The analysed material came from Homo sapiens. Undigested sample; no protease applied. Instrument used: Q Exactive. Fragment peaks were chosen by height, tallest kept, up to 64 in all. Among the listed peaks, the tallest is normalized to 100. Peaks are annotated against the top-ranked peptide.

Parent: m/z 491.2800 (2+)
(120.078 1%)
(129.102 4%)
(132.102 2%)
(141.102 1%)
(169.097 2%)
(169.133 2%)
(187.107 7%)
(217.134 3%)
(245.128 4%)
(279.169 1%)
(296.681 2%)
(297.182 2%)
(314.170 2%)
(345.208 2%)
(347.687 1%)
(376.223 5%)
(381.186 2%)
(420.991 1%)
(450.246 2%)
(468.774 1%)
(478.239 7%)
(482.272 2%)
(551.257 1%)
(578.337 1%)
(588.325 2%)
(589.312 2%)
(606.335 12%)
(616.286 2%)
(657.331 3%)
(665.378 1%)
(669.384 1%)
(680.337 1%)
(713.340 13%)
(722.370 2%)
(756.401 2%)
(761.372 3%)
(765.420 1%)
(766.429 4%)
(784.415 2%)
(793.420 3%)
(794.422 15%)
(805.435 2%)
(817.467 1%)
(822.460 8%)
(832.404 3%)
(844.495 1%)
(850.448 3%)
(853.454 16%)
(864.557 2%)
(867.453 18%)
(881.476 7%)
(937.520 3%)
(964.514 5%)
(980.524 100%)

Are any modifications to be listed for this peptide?
No, none.

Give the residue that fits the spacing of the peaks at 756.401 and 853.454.
The gap amounts to 97.053; the matching residue is proline (P) at residue mass 97.053.

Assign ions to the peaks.
y(8) at 853.454 | b(6) at 606.335 | a(8) at 822.460 | y(3) at 376.223 | y(6) at 657.331 | b(8) at 850.448 | y(7) at 756.401 | y(1) at 132.102 | precursor-H2O++ at 482.272 | b(6)-H2O at 588.325 | b(6)-NH3 at 589.312 | y(2) at 279.169 | imm F at 120.078 | a(6) at 578.337

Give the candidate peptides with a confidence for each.
- KPVSGHPFL: 0.99

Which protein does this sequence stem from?
Histone-lysine N-methyltransferase EZH1 (EZH1, Q92800), residues 72 to 80.